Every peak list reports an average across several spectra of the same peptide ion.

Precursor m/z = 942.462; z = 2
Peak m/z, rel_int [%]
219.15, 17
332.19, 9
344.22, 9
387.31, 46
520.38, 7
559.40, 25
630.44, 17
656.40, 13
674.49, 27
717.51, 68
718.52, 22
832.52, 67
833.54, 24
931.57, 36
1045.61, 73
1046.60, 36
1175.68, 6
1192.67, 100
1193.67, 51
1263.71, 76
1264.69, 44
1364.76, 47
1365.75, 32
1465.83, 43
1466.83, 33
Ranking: {"SALM[+15.9949]TTAFNVDSAGDVIR": "confident"}
Monoisotopic mass: 1882.9095 Da
Ion assignments:
m/z 387.31: y3
m/z 559.40: y5
m/z 630.44: y6
m/z 717.51: y7
m/z 832.52: y8
m/z 931.57: y9
m/z 1045.61: y10
m/z 1192.67: y11
m/z 1263.71: y12
m/z 1364.76: y13
m/z 1465.83: y14
m/z 520.38: b5
m/z 1175.68: y11-NH3
m/z 674.49: b7-H2O
m/z 718.52: y7 iso1
m/z 833.54: y8 iso1
m/z 1046.60: y10 iso1
m/z 1193.67: y11 iso1
m/z 1264.69: y12 iso1
m/z 1365.75: y13 iso1
m/z 1466.83: y14 iso1

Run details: Sample from Zea mays. Fragmentation | HCD. Fragments were measured at unit resolution, so match them within 0.5 m/z.